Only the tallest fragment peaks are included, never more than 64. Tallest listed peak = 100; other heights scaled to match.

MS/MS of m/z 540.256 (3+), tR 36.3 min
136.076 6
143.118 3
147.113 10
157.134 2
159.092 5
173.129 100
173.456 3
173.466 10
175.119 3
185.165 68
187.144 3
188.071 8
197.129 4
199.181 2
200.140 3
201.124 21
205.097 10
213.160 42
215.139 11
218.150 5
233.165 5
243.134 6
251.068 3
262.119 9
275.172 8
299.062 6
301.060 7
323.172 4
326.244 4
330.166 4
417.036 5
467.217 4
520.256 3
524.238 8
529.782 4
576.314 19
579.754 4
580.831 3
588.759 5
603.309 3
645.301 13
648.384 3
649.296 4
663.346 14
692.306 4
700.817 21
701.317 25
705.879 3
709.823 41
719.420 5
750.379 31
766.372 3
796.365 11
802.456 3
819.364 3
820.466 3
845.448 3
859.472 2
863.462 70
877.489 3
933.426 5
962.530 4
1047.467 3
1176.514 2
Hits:
* SIELENHFENMGAK, probability 99%
Formula: C69H107N19O24S | Matched intensity: 46% | Backbone bonds with an ion: 12 of 13 | Residues whose order the peaks leave open: N10-M11
Identified fragments: 147.11 y1 | 218.15 y2 | 275.17 y3 | 520.26 y5 | 649.30 y6 | 796.37 y7 | 933.43 y8 | 467.22 y8(2+) | 1047.47 y9 | 524.24 y9(2+) | 1176.51 y10 | 588.76 y10(2+) | 645.30 y11(2+) | 709.82 y12(2+) | 766.37 y13(2+) | 201.12 b2 | 330.17 b3 | 701.32 b12(2+) | 200.14 y2-H2O | 579.75 y10-H2O(2+) | 700.82 y12-H2O(2+) | 692.31 b12-H2O(2+) | 173.13 a2 | 215.14 int IE-CO | 243.13 int IE

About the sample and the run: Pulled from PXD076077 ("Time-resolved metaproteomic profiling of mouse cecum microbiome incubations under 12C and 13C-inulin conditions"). Protein digestion was performed with trypsin. Fragmentation: HCD; instrument: Orbitrap Fusion.